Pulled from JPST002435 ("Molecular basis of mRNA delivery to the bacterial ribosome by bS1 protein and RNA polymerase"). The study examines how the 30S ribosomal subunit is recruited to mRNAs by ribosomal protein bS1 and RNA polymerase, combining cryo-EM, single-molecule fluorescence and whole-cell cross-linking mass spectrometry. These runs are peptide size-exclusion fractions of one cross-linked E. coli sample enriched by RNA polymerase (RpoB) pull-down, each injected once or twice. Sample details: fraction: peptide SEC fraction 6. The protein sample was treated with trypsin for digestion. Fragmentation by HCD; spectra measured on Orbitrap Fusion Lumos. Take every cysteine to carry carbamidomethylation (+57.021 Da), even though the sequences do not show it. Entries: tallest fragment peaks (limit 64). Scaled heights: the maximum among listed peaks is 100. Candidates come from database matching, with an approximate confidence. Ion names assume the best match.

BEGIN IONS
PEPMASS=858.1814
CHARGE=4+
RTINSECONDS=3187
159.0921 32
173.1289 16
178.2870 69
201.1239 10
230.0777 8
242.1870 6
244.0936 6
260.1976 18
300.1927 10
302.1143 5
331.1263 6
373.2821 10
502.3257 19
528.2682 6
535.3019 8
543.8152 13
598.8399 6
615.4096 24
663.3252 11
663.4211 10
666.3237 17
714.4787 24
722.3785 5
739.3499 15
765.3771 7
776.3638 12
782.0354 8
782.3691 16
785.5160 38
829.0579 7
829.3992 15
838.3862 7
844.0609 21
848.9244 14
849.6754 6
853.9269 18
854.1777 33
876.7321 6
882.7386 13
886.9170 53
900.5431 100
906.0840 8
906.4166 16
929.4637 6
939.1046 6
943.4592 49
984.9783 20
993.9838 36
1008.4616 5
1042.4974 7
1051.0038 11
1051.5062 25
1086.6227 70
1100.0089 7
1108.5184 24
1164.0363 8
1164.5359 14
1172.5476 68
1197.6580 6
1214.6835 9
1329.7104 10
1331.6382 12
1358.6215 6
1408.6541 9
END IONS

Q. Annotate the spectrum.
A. y2 (260.1976), y3 (373.2821), y4 (502.3257), y5 (615.4096), y6 (714.4787), y7 (785.5160), y8 (900.5431), y9 (1086.6227), y9^2+ (543.8152), y10 (1214.6835), y11 (1329.7104), y12^2+ (722.3785), b2 (201.1239), b3 (300.1927), b6 (663.4211), b11 (1331.6382), b11^2+ (666.3237), b13^2+ (765.3771), b15^2+ (829.3992), b16^2+ (886.9170), b17^2+ (943.4592), b18^2+ (993.9838), b19^2+ (1051.0038), b20^2+ (1108.5184), b20^3+ (739.3499), b21^2+ (1172.5476), b21^3+ (782.0354), b22^3+ (844.0609), b24^2+ (1358.6215), b24^3+ (906.0840), b25^3+ (939.1046), y2-18 (242.1870), y9-17^2+ (535.3019), y10-17 (1197.6580), y10-18^2+ (598.8399), b18-18^2+ (984.9783), b19-17^2+ (1042.4974), b20-17^2+ (1100.0089), b21-17^2+ (1164.0363), a2 (173.1289), parent-17^4+ (853.9269), ND internal (230.0777), DQ internal (244.0936), WD internal (302.1143), TND internal (331.1263), Imm-W (159.0921), b21^3+ isotope (782.3691), parent-17^4+ isotope (854.1777), b24^3+ isotope (906.4166), b19^2+ isotope (1051.5062), b21-17^2+ isotope (1164.5359)

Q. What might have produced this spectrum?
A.
1. SIVLLHPCCHNPTGADLTNDQWDAVIEILK (confident, 99%)

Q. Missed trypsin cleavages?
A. The peptide contains none.

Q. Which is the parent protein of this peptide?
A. Aromatic-amino-acid aminotransferase (tyrB, P04693), residues 174 to 203.

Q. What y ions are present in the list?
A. y2, y3, y4, y5, y6, y7, y8, y9, y10, y11 and y12.

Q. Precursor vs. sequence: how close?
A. The computed m/z is 858.1787; the error is therefore +3.1 ppm.